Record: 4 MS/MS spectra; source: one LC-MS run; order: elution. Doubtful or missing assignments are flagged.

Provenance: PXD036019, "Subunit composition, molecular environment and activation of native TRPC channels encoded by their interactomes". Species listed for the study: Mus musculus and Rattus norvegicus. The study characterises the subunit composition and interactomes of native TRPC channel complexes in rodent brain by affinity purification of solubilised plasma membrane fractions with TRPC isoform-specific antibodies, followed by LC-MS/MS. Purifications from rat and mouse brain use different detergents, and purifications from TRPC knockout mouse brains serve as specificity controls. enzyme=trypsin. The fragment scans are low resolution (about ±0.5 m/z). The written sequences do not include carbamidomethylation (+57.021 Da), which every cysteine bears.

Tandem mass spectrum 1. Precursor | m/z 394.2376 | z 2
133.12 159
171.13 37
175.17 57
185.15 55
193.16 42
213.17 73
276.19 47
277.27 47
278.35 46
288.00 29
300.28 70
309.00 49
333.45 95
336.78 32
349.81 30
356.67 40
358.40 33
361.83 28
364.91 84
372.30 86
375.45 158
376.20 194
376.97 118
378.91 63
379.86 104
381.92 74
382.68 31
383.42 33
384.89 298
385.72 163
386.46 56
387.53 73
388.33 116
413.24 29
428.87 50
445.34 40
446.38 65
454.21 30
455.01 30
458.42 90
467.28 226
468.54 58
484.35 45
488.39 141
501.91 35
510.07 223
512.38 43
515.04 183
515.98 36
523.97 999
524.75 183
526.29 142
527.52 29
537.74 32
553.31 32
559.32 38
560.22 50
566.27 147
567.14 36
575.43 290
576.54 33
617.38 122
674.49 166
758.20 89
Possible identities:
#1 GLEIISR (30%)
#2 LVEAISR (10%)
#3 LVEALSR (10%)
#4 LADLSLR (5%)
#5 other (45%)
What each peak is (first sequence): b2 = 171.13; y1 = 175.17; b3 = 300.28; y3 = 375.45; b4 = 413.24; y4 = 488.39; b5 = 526.29; y5 = 617.38

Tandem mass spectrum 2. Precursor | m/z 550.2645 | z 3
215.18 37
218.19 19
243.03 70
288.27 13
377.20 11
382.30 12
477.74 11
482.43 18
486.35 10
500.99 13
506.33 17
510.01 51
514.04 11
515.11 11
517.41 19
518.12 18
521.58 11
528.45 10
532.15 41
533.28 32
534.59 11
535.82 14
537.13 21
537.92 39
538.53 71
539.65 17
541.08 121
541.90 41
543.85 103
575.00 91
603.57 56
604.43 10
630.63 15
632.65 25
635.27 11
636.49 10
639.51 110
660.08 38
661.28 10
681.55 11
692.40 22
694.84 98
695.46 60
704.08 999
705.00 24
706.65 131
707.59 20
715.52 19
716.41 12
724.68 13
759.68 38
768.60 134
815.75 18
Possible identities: none found

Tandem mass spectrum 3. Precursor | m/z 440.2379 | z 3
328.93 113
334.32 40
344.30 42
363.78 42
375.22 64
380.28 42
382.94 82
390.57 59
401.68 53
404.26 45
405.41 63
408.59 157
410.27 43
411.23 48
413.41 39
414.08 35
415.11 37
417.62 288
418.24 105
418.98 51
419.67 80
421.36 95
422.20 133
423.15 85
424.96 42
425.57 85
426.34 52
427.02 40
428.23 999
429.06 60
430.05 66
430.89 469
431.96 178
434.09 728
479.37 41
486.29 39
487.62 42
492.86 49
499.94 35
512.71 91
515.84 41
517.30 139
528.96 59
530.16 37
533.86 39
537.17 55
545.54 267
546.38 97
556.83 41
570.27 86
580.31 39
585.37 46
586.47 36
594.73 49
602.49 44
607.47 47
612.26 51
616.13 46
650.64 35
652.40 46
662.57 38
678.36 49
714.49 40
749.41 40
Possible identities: no reliable match

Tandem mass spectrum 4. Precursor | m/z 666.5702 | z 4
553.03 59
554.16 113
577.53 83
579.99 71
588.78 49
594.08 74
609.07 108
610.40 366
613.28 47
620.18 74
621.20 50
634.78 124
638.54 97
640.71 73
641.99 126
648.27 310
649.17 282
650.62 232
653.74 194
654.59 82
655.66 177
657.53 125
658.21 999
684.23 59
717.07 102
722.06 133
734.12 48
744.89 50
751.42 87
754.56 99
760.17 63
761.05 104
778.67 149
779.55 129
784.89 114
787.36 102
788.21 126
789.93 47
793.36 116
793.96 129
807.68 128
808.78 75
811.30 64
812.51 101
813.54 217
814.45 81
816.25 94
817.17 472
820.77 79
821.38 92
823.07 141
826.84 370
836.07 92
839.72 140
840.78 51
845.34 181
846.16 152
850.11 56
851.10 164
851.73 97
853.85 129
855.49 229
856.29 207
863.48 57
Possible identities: not identified